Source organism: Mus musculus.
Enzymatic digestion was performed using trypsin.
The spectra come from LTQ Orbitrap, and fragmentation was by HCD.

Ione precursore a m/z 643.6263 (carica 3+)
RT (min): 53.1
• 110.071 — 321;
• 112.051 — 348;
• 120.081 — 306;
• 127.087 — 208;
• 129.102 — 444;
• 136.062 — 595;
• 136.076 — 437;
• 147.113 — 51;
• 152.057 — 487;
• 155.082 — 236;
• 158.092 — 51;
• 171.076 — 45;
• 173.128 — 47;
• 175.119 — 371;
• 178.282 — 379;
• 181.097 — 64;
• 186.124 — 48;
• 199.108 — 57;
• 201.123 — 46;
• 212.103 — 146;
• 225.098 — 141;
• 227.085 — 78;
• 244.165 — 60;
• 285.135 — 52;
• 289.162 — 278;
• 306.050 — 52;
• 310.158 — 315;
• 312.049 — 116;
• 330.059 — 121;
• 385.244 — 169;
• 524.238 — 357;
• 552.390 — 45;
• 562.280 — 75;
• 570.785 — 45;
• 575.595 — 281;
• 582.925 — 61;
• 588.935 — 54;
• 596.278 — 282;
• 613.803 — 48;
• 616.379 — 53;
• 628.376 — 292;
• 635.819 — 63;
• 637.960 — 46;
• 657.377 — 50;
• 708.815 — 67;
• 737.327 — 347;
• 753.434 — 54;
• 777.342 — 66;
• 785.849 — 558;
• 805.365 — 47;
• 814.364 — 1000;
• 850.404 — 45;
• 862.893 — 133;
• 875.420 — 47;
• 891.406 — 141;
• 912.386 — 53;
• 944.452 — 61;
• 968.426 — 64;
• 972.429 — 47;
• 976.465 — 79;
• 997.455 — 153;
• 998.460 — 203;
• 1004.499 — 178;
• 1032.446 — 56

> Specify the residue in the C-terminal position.
Arginine, written R.

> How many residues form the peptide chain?
It contains 20 residues.

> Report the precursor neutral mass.
From (m/z − 1.00728) × 3 we get 1927.857 Da.

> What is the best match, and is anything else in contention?
FGPGPGSNFRGGSDGYGSGR [0.99]

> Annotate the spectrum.
y1+ +R 175.119, y6+ 596.278, y10+ 912.386, y14++ 708.815, y15++ +G 737.327, y16++ +P 785.849, y17++ +G 814.364, y18++ +P 862.893, y18+++ 575.595, y19++ +G 891.406, b16++ 777.342, y1-NH3+ 158.092, y17-H2O++ 805.365, int. GPG 212.103, Imm-F 120.081, Imm-Y 136.076